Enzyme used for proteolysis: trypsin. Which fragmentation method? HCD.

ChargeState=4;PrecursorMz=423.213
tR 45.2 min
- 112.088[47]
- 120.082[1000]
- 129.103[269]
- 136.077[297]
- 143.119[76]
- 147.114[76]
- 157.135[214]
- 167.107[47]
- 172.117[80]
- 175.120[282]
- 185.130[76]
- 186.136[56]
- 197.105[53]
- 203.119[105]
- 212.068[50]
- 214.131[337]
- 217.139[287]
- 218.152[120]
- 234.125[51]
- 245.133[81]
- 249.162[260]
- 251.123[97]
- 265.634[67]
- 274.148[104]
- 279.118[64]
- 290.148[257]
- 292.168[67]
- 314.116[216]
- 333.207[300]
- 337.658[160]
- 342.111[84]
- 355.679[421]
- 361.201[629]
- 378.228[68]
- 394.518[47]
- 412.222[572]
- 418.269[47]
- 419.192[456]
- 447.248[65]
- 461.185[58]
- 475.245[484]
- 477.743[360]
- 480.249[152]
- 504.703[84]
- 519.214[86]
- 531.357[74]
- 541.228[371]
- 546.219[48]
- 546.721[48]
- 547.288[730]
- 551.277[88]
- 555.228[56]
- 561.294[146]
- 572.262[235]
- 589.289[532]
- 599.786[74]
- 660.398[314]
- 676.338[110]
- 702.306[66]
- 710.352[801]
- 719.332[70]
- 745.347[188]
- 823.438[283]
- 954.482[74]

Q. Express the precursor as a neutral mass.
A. The m/z less the proton mass (1.00728), all multiplied by 4, is 1688.823 Da.

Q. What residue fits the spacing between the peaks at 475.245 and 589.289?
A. A difference of 114.044 is observed; it matches asparagine (N), residue mass 114.043.

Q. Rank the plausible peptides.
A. RGFNNFMLYKEDR [99%]

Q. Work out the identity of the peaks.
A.
175.120: y1
290.148: y2
419.192: y3
547.288: y4
274.148: y4++
710.352: y5
355.679: y5++
823.438: y6
412.222: y6++
954.482: y7
477.743: y7++
551.277: y8++
214.131: b2
361.201: b3
475.245: b4
589.289: b5
265.634: y4-NH3++
599.786: y9-NH3++
197.105: b2-NH3
572.262: b5-NH3
719.332: b6-NH3
186.136: a2
333.207: a3
447.248: a4
561.294: a5
217.139: internal-ML-CO
245.133: internal-ML
251.123: internal-FM-CO
279.118: internal-FM
292.168: internal-YK
112.088: imm. R-NH3
120.082: imm. F
136.077: imm. Y

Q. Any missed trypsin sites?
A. 2; cleavage was missed after R1 and K10.

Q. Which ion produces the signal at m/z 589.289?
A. The ion b5 gives the peak at m/z 589.289; it corresponds to the first 5 residues (RGFNN), charge 1+.

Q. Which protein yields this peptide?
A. Killer cell immunoglobulin-like receptor 3DL2 (KIR3DL2, P43630), residues 53 to 65.

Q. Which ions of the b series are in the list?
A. b2, b3, b4 and b5.